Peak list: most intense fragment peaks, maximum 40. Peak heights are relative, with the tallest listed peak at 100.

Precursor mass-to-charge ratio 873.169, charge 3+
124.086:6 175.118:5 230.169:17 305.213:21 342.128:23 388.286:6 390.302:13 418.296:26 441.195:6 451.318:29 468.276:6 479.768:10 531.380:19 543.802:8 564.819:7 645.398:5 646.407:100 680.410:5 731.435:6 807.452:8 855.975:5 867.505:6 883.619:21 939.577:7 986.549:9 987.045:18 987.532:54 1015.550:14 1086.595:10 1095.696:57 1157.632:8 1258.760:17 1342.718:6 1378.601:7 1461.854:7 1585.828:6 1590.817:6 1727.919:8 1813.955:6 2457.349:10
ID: (tmtpro)-LLDPEDVATTYPDK(tmtpro)K(tmtpro)
Estimated probability: 99%
Formula: C100[13C]21H196N20[15N]6O36
Bonds covered: 11 of 14
Source protein: Dystrophin (Dmd, P11531)
Residues: 212-226
Taxon: Mus musculus
Interpreted peaks:
y1	451.318
y2	883.619
y4	1095.696
y5	1258.760
y6++	680.410
y12++	986.549
b1	418.296
b2	531.380
b3	646.407
b6	987.532
b7	1086.595
b8	1157.632
a1	390.302
internal DPE	342.128
internal PEDV	441.195
whole tag	305.213
y12++ iso1	987.045

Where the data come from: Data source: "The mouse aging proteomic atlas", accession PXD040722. Species sampled: Mus musculus. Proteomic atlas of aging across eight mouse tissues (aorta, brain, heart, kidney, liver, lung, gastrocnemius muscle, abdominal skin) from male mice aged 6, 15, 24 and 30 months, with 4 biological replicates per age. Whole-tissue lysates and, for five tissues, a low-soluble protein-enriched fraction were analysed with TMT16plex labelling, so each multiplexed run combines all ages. Sample conditions: strain: C57BL/6J; genotype: wild type; mixed in run: ages 6, 15, 24 and 30 months. Protease used: trypsin. Measurements were performed with Orbitrap Fusion Lumos as the instrument.